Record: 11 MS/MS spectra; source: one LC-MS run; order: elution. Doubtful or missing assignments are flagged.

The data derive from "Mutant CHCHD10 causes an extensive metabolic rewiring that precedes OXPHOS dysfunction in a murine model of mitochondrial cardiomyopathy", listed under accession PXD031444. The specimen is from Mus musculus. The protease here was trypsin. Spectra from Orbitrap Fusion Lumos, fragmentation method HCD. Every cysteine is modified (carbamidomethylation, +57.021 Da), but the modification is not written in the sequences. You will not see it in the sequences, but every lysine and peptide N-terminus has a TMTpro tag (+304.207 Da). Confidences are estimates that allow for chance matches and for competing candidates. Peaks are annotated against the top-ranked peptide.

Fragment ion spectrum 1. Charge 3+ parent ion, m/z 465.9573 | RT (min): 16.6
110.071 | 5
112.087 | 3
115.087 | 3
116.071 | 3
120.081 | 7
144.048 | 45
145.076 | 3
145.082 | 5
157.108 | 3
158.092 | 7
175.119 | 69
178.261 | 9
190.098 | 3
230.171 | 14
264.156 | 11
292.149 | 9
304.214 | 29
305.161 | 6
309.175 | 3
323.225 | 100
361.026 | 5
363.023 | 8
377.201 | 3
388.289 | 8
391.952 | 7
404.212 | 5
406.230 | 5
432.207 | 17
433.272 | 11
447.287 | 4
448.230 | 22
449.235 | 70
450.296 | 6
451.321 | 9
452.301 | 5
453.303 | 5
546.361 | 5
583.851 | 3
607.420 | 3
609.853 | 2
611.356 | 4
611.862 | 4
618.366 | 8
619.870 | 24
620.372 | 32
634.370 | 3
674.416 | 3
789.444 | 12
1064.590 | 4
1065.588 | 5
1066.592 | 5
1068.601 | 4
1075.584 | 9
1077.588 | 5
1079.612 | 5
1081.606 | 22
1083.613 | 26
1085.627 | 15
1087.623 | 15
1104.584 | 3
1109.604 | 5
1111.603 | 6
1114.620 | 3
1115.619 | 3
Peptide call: unassigned
Precursor neutral mass: 1394.850 Da

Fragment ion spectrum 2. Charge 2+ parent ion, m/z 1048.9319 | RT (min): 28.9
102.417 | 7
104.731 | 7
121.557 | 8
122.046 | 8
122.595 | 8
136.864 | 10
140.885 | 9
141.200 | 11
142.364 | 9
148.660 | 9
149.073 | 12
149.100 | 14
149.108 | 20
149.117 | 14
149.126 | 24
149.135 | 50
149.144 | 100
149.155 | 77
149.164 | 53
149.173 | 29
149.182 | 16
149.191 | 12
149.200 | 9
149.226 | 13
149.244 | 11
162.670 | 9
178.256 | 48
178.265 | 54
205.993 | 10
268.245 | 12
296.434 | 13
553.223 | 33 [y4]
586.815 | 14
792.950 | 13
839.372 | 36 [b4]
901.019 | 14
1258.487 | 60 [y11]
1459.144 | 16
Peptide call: CVCDPGYSGEDCSMR [low, 60%] or something unlisted [low, 40%]
Precursor neutral mass: 2095.849 Da

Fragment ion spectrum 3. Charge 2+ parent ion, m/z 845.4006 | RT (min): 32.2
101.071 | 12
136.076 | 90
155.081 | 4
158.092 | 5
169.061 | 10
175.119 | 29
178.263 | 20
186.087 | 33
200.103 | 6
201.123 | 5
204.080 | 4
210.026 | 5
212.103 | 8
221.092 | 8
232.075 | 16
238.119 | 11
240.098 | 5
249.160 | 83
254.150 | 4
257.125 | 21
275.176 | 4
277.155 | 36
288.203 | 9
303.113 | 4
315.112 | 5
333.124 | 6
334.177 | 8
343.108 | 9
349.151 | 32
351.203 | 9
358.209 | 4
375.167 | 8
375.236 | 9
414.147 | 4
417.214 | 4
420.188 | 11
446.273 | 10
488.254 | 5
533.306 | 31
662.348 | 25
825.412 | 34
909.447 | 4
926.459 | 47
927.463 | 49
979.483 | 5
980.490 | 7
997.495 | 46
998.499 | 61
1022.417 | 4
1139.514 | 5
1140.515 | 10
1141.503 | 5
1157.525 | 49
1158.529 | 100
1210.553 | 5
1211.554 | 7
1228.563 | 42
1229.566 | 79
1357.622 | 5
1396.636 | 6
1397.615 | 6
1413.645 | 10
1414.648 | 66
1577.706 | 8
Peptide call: no confident match
Precursor neutral mass: 1688.787 Da

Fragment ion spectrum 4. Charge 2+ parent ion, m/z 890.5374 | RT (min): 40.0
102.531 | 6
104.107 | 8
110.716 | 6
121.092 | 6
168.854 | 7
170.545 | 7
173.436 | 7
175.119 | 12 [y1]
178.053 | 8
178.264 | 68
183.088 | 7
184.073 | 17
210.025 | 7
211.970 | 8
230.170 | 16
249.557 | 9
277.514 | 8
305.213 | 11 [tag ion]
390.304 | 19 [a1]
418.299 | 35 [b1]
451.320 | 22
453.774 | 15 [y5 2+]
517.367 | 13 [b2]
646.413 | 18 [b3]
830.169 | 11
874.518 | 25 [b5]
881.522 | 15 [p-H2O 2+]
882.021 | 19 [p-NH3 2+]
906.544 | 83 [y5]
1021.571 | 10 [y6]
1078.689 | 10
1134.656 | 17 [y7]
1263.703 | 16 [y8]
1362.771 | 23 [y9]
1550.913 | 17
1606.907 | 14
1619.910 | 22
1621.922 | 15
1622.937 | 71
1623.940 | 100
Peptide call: LVEIDNGKQR [fairly high, 85%] or something unlisted [very low, 15%]
Monoisotopic mass: 1779.0500 Da; Bond coverage: 6 of 9; Precursor neutral mass: 1779.060 Da

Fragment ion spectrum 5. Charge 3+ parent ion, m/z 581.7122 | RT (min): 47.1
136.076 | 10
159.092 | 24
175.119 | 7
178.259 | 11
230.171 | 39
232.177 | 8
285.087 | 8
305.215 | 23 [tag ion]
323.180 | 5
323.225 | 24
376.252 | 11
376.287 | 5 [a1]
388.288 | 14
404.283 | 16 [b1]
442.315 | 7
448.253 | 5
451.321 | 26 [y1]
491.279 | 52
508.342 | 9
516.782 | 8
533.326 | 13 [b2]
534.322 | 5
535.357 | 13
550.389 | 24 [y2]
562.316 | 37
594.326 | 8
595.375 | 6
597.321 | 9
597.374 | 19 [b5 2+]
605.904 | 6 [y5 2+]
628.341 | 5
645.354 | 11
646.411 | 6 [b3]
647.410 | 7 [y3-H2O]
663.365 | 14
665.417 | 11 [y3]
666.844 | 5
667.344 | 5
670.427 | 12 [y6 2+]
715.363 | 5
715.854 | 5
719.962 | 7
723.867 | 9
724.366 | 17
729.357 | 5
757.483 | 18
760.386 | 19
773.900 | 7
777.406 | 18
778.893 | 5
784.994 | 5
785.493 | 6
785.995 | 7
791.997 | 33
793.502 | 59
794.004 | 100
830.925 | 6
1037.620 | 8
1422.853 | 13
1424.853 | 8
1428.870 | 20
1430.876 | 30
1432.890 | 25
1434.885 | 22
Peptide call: VEIKDVK [fairly high, 90%]
Monoisotopic mass: 1742.1124 Da; Bond coverage: 6 of 6; Precursor neutral mass: 1742.115 Da

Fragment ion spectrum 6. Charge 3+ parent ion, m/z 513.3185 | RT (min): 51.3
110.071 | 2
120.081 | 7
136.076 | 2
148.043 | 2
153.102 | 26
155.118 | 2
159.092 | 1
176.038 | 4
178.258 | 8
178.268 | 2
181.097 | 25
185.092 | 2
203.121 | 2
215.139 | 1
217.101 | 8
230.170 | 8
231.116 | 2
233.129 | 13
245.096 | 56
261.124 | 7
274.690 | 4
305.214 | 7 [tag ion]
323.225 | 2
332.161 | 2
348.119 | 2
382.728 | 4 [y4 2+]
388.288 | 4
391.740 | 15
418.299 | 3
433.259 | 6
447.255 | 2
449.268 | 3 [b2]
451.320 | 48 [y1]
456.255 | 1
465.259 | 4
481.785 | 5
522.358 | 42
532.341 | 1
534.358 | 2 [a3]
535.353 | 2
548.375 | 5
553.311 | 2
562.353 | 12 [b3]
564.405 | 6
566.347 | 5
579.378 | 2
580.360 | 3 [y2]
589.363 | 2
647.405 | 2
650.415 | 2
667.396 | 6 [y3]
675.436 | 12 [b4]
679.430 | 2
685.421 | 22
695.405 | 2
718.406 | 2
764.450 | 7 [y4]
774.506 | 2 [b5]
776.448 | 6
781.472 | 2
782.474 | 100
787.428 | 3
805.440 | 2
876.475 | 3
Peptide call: SGILVPSEK [fairly high, 85%] or something unlisted [very low, 15%]
Monoisotopic mass: 1536.9372 Da; Bond coverage: 7 of 8; Precursor neutral mass: 1536.934 Da

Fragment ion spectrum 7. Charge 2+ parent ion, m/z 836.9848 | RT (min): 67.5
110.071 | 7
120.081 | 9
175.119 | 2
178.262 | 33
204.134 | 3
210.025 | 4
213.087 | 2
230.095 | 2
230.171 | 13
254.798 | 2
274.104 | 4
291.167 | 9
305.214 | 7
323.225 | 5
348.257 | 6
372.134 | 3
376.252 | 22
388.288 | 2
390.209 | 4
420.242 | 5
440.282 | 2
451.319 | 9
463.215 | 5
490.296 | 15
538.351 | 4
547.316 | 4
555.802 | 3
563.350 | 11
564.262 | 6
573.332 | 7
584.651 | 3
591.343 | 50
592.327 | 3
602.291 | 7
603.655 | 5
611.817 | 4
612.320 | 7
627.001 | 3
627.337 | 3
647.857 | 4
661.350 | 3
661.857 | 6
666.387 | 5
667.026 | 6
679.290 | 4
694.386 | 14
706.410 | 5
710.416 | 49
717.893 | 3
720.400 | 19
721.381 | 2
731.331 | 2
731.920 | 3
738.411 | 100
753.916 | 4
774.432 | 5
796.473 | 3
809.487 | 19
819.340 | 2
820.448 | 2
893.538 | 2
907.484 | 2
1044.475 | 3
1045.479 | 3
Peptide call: not identified
Precursor neutral mass: 1671.955 Da

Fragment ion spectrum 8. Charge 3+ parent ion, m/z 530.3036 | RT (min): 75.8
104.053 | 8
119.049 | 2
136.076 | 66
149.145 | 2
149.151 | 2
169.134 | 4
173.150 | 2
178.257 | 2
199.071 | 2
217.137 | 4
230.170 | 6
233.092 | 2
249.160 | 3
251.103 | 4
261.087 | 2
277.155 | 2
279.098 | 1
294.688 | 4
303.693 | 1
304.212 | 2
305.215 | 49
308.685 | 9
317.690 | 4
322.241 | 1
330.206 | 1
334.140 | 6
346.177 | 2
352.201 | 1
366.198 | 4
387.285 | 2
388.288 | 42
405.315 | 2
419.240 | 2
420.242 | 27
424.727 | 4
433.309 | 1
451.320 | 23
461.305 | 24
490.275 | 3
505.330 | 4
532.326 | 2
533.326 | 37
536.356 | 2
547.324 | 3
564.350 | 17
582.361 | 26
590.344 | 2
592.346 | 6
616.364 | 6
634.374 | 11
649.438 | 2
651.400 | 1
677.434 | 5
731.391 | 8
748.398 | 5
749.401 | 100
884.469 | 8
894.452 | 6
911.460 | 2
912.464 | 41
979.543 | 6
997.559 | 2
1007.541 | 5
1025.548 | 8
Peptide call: unassigned
Precursor neutral mass: 1587.889 Da

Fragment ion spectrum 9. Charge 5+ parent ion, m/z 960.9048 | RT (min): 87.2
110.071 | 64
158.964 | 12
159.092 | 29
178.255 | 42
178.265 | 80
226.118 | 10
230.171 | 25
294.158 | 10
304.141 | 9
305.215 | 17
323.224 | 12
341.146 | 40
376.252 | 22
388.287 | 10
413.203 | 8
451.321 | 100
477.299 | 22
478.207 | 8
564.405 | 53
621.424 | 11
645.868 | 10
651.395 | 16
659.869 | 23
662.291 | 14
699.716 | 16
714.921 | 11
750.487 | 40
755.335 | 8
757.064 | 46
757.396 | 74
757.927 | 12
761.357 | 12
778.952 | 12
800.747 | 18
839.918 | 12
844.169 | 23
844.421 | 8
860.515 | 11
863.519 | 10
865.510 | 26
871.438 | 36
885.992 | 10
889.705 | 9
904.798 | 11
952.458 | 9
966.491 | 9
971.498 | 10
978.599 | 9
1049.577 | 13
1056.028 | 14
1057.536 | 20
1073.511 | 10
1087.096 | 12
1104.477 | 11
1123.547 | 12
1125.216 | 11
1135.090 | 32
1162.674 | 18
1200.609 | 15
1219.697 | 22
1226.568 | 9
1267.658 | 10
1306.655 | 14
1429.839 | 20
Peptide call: unknown
Precursor neutral mass: 4799.488 Da

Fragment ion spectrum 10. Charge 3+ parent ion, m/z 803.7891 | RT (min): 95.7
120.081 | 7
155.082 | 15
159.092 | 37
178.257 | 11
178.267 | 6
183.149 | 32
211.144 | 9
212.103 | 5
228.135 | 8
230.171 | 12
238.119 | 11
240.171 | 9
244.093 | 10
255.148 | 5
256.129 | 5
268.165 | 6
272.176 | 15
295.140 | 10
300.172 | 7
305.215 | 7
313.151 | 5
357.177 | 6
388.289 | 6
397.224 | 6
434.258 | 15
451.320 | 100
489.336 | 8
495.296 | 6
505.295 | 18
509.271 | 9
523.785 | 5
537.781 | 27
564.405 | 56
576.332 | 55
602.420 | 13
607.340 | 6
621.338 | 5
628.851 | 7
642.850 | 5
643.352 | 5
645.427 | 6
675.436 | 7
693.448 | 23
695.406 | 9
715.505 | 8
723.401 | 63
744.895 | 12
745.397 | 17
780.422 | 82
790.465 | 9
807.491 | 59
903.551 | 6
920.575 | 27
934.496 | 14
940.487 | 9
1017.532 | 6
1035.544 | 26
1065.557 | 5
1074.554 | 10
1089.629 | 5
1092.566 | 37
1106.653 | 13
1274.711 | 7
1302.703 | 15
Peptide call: unidentified
Precursor neutral mass: 2408.345 Da
A peptide near this m/z would explain some peaks: EAAFGPGTGPIWLNEIK (3+), giving y1 451.32, b2 505.30, y2 564.41, b3 576.33, y3 693.45, b4 723.40, b5 780.42, y4 807.49, y5 920.58, b7 934.50, b8 1035.54, b9 1092.57, y6 1106.65, b11 1302.70

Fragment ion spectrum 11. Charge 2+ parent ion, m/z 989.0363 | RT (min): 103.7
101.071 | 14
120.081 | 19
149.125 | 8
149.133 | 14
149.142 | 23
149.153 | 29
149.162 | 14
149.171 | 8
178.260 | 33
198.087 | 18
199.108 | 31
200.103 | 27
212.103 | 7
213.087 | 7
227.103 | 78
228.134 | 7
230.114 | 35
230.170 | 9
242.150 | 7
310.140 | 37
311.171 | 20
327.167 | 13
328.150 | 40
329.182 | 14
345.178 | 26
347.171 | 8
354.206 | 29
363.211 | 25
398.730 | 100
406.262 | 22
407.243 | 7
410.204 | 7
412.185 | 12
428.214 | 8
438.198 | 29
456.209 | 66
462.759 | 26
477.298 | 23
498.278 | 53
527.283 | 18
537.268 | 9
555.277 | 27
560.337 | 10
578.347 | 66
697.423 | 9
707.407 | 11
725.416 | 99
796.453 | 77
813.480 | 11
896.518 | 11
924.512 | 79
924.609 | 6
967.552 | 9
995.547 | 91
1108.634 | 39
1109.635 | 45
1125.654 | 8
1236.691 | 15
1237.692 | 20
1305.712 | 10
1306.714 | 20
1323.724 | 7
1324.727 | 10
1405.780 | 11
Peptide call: none found
Precursor neutral mass: 1976.058 Da